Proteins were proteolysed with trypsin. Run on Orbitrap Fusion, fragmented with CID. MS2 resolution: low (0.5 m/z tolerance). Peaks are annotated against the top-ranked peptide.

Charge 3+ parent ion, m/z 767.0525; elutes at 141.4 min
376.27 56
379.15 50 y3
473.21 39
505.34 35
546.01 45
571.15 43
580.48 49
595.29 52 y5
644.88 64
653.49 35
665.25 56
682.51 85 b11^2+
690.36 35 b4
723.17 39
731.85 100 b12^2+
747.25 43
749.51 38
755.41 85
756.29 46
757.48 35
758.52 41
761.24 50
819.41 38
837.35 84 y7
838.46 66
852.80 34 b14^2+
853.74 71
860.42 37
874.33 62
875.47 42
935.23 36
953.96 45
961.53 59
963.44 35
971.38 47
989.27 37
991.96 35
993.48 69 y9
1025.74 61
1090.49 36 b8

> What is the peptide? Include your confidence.
(+229.16)-ELAFALDTSEGVNQDTFGR - 99%

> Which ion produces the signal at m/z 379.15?
At m/z 379.15: y3, corresponding to the last 3 residues (FGR), charge 1+.